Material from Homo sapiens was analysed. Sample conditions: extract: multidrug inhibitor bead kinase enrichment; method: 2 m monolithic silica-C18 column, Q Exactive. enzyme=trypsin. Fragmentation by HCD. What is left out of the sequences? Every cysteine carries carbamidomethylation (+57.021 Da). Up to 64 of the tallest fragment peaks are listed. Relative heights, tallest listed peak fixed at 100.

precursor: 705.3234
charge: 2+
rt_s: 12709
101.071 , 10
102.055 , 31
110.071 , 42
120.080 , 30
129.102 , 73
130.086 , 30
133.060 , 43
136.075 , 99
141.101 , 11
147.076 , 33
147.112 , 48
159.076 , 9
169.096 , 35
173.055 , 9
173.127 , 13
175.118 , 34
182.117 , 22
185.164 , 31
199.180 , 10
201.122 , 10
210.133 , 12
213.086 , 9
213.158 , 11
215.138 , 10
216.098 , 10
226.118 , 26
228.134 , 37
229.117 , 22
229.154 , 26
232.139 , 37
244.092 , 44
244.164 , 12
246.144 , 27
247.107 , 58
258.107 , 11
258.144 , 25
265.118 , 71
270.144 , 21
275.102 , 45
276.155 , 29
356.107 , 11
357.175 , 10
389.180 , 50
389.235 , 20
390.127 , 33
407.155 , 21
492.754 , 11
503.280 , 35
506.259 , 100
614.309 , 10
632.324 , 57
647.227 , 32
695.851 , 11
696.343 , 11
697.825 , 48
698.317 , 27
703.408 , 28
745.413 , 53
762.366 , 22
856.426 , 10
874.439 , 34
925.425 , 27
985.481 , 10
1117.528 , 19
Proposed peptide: Q[Deamidated]YDQEIENLEK
Estimated probability: 95%
Next best: n/a
Mods: deamidation on Q1
Molecular formula: C60H92N14O25
Precursor error: -2.5 ppm
Matched intensity: 44%
Bond coverage: 8 of 10
Source protein: STE20-like serine/threonine-protein kinase (SLK, Q9H2G2)
Protein positions: 873-883
Marked peaks: 101.071 = Q immonium; 102.055 = a1; 129.102 = y1-H2O; 130.086 = y1-NH3; 136.075 = Y immonium; 147.112 = y1; 258.144 = y2-H2O; 265.118 = a2; 275.102 = b2-H2O; 276.155 = y2; 357.175 = internal-IEN; 389.235 = y3; 390.127 = b3-H2O; 407.155 = internal-YDQ; 492.754 = y8-H2O 2+; 503.280 = y4; 614.309 = y5-H2O; 632.324 = y5; 647.227 = b5-H2O; 745.413 = y6; 856.426 = y7-H2O; 874.439 = y7; 985.481 = y8-NH3; 1117.528 = y9